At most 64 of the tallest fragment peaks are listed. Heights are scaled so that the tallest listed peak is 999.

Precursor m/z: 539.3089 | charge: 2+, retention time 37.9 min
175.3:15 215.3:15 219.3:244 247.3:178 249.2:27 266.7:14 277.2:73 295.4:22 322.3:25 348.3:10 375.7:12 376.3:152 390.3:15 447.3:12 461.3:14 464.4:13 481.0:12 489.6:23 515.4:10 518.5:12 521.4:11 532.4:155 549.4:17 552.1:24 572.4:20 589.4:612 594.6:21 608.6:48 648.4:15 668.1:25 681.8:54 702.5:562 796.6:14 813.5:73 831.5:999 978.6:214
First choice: VFEIGPIFR
Chance of being right: 0.99
PTMs: none | Explained intensity: 86% | Backbone bonds with an ion: 6 of 8 | Order not fixed by the main ion series: P6-I7, F8-R9
Assignments: 322.3 (y2) | 532.4 (y4) | 589.4 (y5) | 295.4 (y5++) | 702.5 (y6) | 831.5 (y7) | 978.6 (y8) | 247.3 (b2) | 376.3 (b3) | 813.5 (y7-H2O) | 219.3 (a2) | 348.3 (a3)

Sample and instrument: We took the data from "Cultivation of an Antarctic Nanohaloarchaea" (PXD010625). Conditions of this sample: run type: fraction series; organism: Candidatus Nanohaloarchaeum antarcticus with Halorubrum lacusprofundi (enrichment co-culture); material: cells (whole cell protein extract); extract: SDS-PAGE gel slice, in-gel trypsin digest; fraction: gel slice 52-95 kDa. Peptides were generated by digestion with trypsin. Instrument = Orbitrap Fusion Lumos. The fragment scans are low resolution (about ±0.5 m/z).